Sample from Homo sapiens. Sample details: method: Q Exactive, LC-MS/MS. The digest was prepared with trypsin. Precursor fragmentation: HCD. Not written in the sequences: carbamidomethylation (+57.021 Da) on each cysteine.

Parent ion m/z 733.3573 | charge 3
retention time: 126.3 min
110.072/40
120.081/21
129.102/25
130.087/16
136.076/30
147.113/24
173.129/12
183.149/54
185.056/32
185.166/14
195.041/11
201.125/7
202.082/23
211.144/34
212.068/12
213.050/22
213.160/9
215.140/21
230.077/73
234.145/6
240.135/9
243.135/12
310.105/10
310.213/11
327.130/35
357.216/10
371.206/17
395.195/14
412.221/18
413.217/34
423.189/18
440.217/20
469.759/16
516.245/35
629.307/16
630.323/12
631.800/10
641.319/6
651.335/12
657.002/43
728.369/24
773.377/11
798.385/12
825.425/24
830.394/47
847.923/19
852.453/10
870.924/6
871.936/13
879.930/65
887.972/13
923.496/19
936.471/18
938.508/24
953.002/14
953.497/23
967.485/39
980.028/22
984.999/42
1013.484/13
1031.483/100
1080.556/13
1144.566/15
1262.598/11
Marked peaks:
110.072,immonium H
129.102,y1-H2O
130.087,y1-NH3
136.076,immonium Y
147.113,y1
173.129,internal-TV-CO
183.149,internal-PL-CO
185.166,internal-LV-CO
201.125,internal-TV
202.082,a2
211.144,internal-PL
212.068,b2-H2O
213.050,b2-NH3
213.160,internal-LV
230.077,b2
234.145,y2
310.105,b3-NH3
310.213,internal-PLV
327.130,b3
371.206,y3
412.221,a4
423.189,b4-NH3
440.217,b4
516.245,y9(2+)
641.319,y11(2+)
657.002,y17(3+)
773.377,y13(2+)
798.385,b7-H2O
830.394,y14(2+)
847.923,b15-H2O(2+)
870.924,y15-H2O(2+)
879.930,y15(2+)
936.471,y16(2+)
953.002,y17-CH4SO(2+)
953.497,y17-CH4SO(2+)+i
967.485,y9-CH4SO
984.999,y17(2+)
1013.484,y9-H2O
1031.483,y9
1144.566,y10
Best match: DNPLVNYTHLPTTVM[Oxidation]DHSK
Chance of being right: 99%
PTMs: oxidation on M15
Elemental formula: C95H148N26O32S
Calculated mass: 2197.0474 Da
Matched intensity: 72%
Cleavages seen: 11 of 18
Protein match: Sulfotransferase 1B1 (SULT1B1, O43704)
Residues: 235-253
Neutral mass: 2197.050 Da
Stretches of unproven order: D1-N2, Y7-T8, P11-D16